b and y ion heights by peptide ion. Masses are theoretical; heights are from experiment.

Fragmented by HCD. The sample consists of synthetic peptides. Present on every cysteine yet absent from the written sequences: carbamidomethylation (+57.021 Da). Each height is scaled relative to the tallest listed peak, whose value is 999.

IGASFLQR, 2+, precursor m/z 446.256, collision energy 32
171.113,310 b2
175.119,130 y1
242.150,80 b3
303.178,70 y2
329.182,30 b4
416.262,210 y3
476.250,10 b5
563.330,220 y4
650.362,290 y5
721.399,280 y6
778.421,999 y7

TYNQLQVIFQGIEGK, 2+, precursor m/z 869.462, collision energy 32
147.113,70 y1
204.134,290 y2
265.118,529 b2
333.177,380 y3
379.161,210 b3
446.250,160 y8 2+
503.282,699 y5
507.220,320 b4
620.304,250 b5
631.341,290 y6
748.362,80 b6
778.409,999 y7
847.431,70 b7
891.493,869 y8
960.515,30 b8
990.562,789 y9
1118.620,779 y10
1231.704,539 y11
1359.763,160 y12
1473.806,120 y13

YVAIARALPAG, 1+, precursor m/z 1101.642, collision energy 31
244.129,397 y3
263.139,274 b2
334.176,876 b3
518.297,383 b5
674.398,999 b6
745.436,410 b7
858.520,944 b8

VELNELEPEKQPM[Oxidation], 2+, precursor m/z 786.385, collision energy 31
166.053,110 y1
229.118,350 b2
263.106,999 y2
342.202,90 b3
391.165,60 y3
456.245,70 b4
519.260,100 y4
585.288,150 b5
648.302,20 y5
698.372,50 b6
745.355,749 y6
827.415,70 b7
874.398,160 y7
987.482,110 y8
1116.524,40 y9
1181.605,20 b10
1230.567,50 y10
1309.663,160 b11
1343.651,20 y11

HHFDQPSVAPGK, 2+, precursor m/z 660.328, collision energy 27
147.113,70 y1
204.134,80 y2
275.125,549 b2
301.187,999 y3
372.224,290 y4
422.194,40 b3
425.186,20 b7 2+
471.293,30 y5
510.238,60 b9 2+
537.220,110 b4
591.799,659 y11 2+
655.377,130 y7
665.279,150 b5
783.436,50 y8
849.364,20 b7
898.463,120 y9
948.432,130 b8
1019.469,549 b9
1045.531,539 y10
1173.544,30 b11
1182.590,50 y11

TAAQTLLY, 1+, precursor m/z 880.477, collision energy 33
173.092,999 b2
182.081,90 y1
244.129,569 b3
295.165,300 y2
372.188,719 b4
473.235,609 b5
509.297,110 y4
586.320,310 b6
699.404,100 b7